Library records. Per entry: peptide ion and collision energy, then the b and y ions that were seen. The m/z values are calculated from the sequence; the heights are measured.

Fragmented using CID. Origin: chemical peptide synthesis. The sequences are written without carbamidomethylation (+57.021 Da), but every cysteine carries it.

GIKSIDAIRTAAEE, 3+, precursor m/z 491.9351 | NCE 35
148.060	7	y1
150.108	1	b3(2+)
171.113	1	b2
250.166	1	b5(2+)
277.103	4	y2
299.208	1	b3
307.679	1	b6(2+)
338.667	1	y6(2+)
343.198	1	b7(2+)
348.140	6	y3
386.240	2	b4
395.209	1	y7(2+)
399.740	4	b8(2+)
419.177	1	y4
430.727	1	y8(2+)
477.790	11	b9(2+)
499.324	1	b5
520.225	4	y5
528.314	3	b10(2+)
544.783	1	y10(2+)
563.833	23	b11(2+)
588.299	1	y11(2+)
599.351	31	b12(2+)
614.351	1	b6
652.346	1	y12(2+)
663.872	100	b13(2+)
676.326	2	y6
685.388	2	b7
708.888	1	y13(2+)
789.410	1	y7
798.472	1	b8
860.447	1	y8
954.573	1	b9

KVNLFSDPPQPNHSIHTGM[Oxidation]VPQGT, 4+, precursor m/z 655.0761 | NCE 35
228.152	1	b4(2+)
228.171	1	b2
305.146	1	y3
342.214	1	b3
345.203	1	b6(2+)
402.198	4	y4
427.540	1	y12(3+)
451.243	1	b8(2+)
455.298	1	b4
472.219	1	y9(2+)
492.253	3	b13(3+)
497.905	1	y14(3+)
499.769	1	b9(2+)
501.267	1	y5
521.263	1	b14(3+)
528.761	1	y10(2+)
540.591	1	y15(3+)
558.958	1	b15(3+)
563.798	3	b10(2+)
572.277	1	y11(2+)
572.942	1	y16(3+)
602.366	1	b5
604.644	2	b16(3+)
605.293	26	y17(3+)
612.325	1	b11(2+)
638.327	2	b17(3+)
648.302	1	y6
657.334	1	b18(3+)
669.346	1	b12(2+)
672.646	1	y19(3+)
689.398	1	b6
705.324	1	y7
721.669	1	y20(3+)
737.875	8	b13(2+)
746.354	1	y14(2+)
771.720	2	b21(3+)
781.392	1	b14(2+)
797.378	1	y22(3+)
804.425	100	b7
806.371	11	y8
814.406	51	b22(3+)
830.401	4	y23(3+)
833.413	28	b23(3+)
837.934	1	b15(2+)
858.910	1	y16(2+)
901.478	2	b8
906.463	1	b16(2+)
907.436	1	y17(2+)
943.430	1	y9
956.987	1	b17(2+)
964.950	1	y18(2+)
998.531	1	b9
1008.466	1	y19(2+)
1056.514	1	y10
1082.000	1	y20(2+)
1108.549	1	b20(2+)
1126.589	1	b10
1143.546	1	y11
1157.076	1	b21(2+)
1249.616	1	b23(2+)
1337.685	1	b12
1619.760	1	y15

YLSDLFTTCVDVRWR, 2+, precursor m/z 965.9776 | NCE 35
277.155	1	b2
361.198	4	y2
364.187	1	b3
479.214	3	b4
517.299	2	y3
546.274	2	y8(2+)
592.298	2	b5
596.798	2	y9(2+)
616.368	67	y4
670.332	5	y10(2+)
726.874	100	y11(2+)
731.395	6	y5
739.366	3	b6
784.388	6	y12(2+)
827.904	7	y13(2+)
830.463	9	y6
840.414	4	b7
878.922	1	b14(2+)
884.446	3	y14(2+)
941.461	6	b8
990.494	2	y7
1091.542	3	y8
1101.492	2	b9
1192.589	3	y9
1200.561	4	b10
1315.588	15	b11
1339.658	2	y10
1452.742	1	y11
1567.769	1	y12
1570.757	4	b13
1654.801	1	y13
1756.836	4	b14

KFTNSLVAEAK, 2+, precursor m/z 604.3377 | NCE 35
218.150	27	y2
259.153	5	y5(2+)
276.171	11	b2
346.192	1	b6(2+)
347.193	5	y3
359.211	1	y7(2+)
377.218	3	b3
395.727	1	b7(2+)
416.232	1	y8(2+)
418.230	19	y4
431.245	1	b8(2+)
466.756	1	y9(2+)
491.261	2	b4
495.766	1	b9(2+)
517.298	10	y5
531.285	5	b10(2+)
540.290	5	y10(2+)
578.293	5	b5
630.382	9	y6
691.377	6	b6
717.414	16	y7
790.446	17	b7
831.457	18	y8
861.483	7	b8
932.505	81	y9
990.525	73	b9
1061.563	26	b10
1079.573	100	y10